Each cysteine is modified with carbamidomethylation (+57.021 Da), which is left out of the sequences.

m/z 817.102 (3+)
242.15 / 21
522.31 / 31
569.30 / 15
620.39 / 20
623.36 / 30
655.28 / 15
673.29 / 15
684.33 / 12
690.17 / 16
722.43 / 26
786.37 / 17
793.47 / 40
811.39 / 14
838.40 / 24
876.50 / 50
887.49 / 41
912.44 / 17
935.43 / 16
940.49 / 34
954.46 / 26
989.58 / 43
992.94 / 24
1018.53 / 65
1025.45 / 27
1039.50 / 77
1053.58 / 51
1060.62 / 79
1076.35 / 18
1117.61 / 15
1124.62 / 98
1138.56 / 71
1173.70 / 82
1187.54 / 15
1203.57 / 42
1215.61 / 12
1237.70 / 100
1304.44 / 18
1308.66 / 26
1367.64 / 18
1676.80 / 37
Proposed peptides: {"GAIIANPNCSTIIALM(+15.99)AVTPLHR": "high"}
Modified residues: oxidation on M16; Calculated monoisotopic mass: 2448.2981 Da; Share of listed intensity explained: 52%; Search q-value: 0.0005
Peak labels: {"242.15": "b3", "522.31": "y4", "623.36": "y5", "673.29": "int. PNCSTI", "722.43": "y6", "793.47": "y7", "876.50": "y8-CH4SO", "940.49": "y8", "989.58": "y9-CH4SO", "1053.58": "y9", "1060.62": "y10-CH4SO", "1124.62": "y10", "1173.70": "y11-CH4SO", "1237.70": "y11", "1308.66": "b13-NH3"}

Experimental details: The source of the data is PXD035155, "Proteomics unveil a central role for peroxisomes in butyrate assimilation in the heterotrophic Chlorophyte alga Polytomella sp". The sample was sourced from Polytomella sp. SAG 198.80. The sample: strain: SAG 198.80; material: cells; medium: HAP medium with acetate (1 gC/L); time: exponential growth phase. Digestion: trypsin. Analysis was carried out on Q Exactive HF.